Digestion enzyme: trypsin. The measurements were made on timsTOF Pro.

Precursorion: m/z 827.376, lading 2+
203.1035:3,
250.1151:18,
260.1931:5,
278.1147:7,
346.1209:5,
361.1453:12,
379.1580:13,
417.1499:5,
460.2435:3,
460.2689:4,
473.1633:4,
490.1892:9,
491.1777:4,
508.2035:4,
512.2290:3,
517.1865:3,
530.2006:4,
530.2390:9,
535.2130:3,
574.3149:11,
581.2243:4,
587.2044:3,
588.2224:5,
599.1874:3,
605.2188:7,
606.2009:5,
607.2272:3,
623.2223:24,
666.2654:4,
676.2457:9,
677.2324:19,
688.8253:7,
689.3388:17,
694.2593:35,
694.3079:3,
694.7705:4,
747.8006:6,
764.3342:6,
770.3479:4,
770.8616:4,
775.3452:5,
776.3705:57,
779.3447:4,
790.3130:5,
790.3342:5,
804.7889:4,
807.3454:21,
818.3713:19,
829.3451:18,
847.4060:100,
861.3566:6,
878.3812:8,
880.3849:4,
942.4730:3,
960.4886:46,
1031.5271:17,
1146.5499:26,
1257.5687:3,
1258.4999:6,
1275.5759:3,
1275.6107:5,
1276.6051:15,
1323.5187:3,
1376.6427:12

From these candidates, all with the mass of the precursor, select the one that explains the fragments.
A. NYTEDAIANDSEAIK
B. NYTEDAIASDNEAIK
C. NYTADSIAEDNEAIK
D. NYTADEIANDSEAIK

Best fit: B
Matched b and y fragment ions: 19 for A, 21 for B, 11 for C and 15 for D.

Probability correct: 99%
Ion assignments:
m/z 847.4060: y8
m/z 776.3705: y7
m/z 960.4886: y9
m/z 694.2593: b6
m/z 1146.5499: y11
m/z 623.2223: b5
m/z 807.3454: b7
m/z 818.3713: prec-18(2+)
m/z 677.2324: b6-17
m/z 250.1151: a2
m/z 1031.5271: y10
m/z 689.3388: y6
m/z 379.1580: b3
m/z 1376.6427: y13
m/z 361.1453: b3-18
m/z 574.3149: y5
m/z 490.1892: b4-18
m/z 676.2457: b6-18
m/z 878.3812: b8
m/z 688.8253: y13(2+)
m/z 605.2188: b5-18
m/z 278.1147: b2
m/z 861.3566: b8-17
m/z 346.1209: internal-TED
m/z 1275.6107: y12
m/z 606.2009: b5-17
m/z 790.3130: b7-17
m/z 260.1931: y2
m/z 779.3447: a7
m/z 770.3479: y14(2+)
m/z 460.2689: y4
m/z 508.2035: b4
m/z 666.2654: a6
m/z 491.1777: b4-17
m/z 942.4730: y9-18
m/z 1323.5187: b12
m/z 1257.5687: y12-18